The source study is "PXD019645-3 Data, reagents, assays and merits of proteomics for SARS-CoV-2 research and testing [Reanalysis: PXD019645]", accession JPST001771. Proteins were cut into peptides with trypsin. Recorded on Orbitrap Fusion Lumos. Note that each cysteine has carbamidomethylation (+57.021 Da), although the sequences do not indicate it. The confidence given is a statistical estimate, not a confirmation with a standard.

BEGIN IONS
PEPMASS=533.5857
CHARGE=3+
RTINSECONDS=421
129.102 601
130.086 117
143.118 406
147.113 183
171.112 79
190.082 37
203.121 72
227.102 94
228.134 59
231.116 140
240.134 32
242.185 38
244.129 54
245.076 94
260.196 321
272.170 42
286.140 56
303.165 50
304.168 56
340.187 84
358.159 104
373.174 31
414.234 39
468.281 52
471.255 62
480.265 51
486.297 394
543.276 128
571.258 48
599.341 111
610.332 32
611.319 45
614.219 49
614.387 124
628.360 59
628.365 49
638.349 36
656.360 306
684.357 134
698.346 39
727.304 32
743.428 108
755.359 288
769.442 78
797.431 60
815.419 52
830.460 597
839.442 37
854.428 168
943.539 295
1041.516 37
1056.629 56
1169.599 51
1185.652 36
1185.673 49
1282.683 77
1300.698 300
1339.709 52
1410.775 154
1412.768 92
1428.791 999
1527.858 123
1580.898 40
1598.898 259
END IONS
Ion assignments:
272.17  y2
480.27  y4
614.22  b5-H2O
698.35  y6
727.30  b6-H2O
755.36  y7
854.43  y8
Likeliest peptide: QEDCVIVGSMAHPR [probable, 90%]
PTMs: only the fixed ones; Share of listed intensity explained: 8%; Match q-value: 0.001; Measured neutral mass: 1597.735 Da; Residues whose order the peaks leave open: Q1-I6, S9-M10, A11-H12, P13-R14
Another precursor seems to contribute: AVKDELLSEKPEIK (3+), giving y1 147.11, b2 171.11, y2 260.20, b4 414.23, b5 543.28, y5 614.39, b6 656.36, y6 743.43, b7 769.44, y7 830.46, y8 943.54, y9 1056.63, y10 1185.67, y11 1300.70, b12 1339.71, y12 1428.79, y13 1527.86